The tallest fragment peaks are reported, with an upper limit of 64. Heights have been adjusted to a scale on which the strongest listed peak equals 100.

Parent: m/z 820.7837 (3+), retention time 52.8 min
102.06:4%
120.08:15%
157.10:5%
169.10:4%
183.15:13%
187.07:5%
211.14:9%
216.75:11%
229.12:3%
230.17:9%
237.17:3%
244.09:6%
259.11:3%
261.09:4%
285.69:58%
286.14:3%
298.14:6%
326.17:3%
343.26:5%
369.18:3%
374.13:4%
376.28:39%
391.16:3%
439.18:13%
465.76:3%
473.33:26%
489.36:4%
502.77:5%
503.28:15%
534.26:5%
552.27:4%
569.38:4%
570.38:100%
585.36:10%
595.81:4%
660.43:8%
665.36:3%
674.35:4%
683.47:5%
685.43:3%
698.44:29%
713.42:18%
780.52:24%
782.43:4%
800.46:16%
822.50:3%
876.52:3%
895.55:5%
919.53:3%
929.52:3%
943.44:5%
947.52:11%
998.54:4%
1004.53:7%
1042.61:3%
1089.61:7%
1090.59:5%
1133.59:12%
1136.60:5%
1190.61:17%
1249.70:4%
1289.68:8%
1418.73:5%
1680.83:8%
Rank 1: [TMT6plex]-LC[Carbamidomethyl]PLSFGEGVEFDPLPPK[TMT6plex]
P(correct): 0.99
Formula: C109[13C]8H180N22[15N]2O31S | Calculated mass: 2459.3176 Da | Bond coverage: 15 of 17 | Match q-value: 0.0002 | Protein: Refilin-B (Rflnb, Q6AXS9) | Protein positions: 87-104 | Precursor neutral mass: 2459.329 Da
What each peak is: 570.38: y3, 285.69: y3++, 376.28: y1, 473.33: y2, 780.52: y5, 713.42: b4, 1190.61: b9, 800.46: b5, 120.08: imm(F), 503.28: b2, 183.15: int. PL-CO, 1133.59: b8, 947.52: b6, 230.17: whole tag, 211.14: int. PL, 1289.68: b10, 1680.83: b13, 244.09: int. GEG, 895.55: y6, 1418.73: b11, 187.07: int. GE, 343.26: b1, 683.47: y4, 157.10: int. GV, 102.06: imm(E), 929.52: b6-H2O, 237.17: y2++, 326.17: int. DPL, 919.53: a6, 685.43: a4, 1042.61: y7, 391.16: int. FGEG, 229.12: int. VE, 286.14: int. EGV

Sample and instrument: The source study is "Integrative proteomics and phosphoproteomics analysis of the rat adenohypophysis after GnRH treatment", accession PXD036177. Material from Rattus norvegicus was analysed. Sample conditions: material: adenohypophysis; multiplexed conditions: negative control and GnRH (gonadorelin) treated. The protease used was trypsin. The measurements used Q Exactive HF as the mass spectrometer and HCD for fragmentation.